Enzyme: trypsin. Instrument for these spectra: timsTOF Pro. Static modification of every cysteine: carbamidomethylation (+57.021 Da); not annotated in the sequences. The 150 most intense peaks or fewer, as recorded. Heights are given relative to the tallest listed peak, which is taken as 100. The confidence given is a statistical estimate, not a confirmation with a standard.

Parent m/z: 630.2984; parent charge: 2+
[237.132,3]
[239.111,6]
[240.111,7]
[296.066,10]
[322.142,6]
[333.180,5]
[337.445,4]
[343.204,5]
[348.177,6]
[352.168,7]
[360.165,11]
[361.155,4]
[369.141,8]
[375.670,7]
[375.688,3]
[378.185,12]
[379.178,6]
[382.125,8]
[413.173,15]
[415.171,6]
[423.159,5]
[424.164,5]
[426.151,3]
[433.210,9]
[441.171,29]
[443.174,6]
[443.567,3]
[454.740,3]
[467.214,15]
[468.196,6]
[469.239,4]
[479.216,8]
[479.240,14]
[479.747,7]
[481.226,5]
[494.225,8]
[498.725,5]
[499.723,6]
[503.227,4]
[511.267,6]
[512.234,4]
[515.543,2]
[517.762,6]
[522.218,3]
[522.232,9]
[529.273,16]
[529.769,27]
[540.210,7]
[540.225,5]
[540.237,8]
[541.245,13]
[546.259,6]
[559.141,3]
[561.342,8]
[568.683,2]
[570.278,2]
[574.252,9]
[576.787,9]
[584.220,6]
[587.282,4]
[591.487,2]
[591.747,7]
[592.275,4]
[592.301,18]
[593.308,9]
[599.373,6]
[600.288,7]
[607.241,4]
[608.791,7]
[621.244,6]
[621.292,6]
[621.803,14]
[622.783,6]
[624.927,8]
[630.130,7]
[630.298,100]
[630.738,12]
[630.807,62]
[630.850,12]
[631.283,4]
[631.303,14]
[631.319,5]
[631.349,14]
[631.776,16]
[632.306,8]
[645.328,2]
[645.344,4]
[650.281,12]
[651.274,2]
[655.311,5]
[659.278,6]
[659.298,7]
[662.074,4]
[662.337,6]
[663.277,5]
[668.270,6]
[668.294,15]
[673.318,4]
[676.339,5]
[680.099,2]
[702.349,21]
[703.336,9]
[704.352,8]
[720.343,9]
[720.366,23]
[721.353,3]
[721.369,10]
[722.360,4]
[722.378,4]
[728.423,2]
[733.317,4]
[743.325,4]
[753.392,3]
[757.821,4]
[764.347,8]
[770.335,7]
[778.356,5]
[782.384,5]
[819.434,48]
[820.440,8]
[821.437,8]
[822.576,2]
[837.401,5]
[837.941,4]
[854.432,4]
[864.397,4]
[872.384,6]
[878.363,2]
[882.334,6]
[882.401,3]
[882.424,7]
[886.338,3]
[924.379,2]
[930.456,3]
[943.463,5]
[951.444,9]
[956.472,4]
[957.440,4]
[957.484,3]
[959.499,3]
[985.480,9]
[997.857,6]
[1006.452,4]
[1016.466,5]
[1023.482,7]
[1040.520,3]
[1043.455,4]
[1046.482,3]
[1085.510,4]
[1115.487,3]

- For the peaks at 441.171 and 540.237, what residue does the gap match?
  gap=99.066; residue=valine (V); residue mass=99.068

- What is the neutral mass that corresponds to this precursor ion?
  1258.582 Da, obtained as 2 × (m/z − 1.00728).

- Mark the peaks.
  720.37	y6
819.43	y7
529.27	y9++
441.17	b4
540.24	b5
668.29	b6
882.42	b8
360.17	y3-H2O
361.16	y3-NH3
702.35	y6-H2O
703.34	y6-NH3
1040.52	y9-NH3
423.16	b4-H2O
522.23	b5-H2O
650.28	b6-H2O
651.27	b6-NH3
764.35	b7-NH3
413.17	a4
854.43	a8
621.29	precursor-H2O++
630.30	precursor++
503.23	internal QLTC
721.37	y6 13C
722.38	y6 13C2
820.44	y7 13C
821.44	y7 13C2

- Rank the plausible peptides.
  SDTHVQLTCAK, 0.99

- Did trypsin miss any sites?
  Count: 0.